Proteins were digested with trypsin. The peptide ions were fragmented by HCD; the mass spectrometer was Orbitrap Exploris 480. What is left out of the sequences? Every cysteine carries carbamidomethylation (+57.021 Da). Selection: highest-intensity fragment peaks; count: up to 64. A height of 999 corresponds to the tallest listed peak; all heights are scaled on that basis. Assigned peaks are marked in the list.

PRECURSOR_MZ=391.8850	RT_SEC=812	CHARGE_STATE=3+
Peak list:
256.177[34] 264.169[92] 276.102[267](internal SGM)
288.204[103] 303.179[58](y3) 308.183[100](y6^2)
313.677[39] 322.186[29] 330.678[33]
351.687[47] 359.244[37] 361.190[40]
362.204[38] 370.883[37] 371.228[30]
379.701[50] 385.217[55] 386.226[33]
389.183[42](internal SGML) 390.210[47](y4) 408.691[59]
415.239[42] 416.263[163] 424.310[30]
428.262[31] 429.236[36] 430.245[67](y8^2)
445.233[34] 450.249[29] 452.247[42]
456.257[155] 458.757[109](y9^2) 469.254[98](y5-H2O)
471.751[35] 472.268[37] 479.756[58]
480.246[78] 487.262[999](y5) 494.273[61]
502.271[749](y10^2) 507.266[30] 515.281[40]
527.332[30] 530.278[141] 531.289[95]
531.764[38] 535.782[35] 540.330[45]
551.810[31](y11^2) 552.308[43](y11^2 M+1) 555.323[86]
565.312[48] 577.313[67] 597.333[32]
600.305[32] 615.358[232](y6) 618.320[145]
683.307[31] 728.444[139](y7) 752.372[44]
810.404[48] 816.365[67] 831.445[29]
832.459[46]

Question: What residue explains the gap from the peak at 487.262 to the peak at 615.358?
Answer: Here the gap is 128.096, a match for lysine (K) with its residue mass of 128.095.

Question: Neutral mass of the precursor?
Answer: The expression (m/z − 1.00728) × 3 evaluates to 1172.633 Da.

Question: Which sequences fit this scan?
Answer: AVSGMLKPSAGR
Match probability: 0.99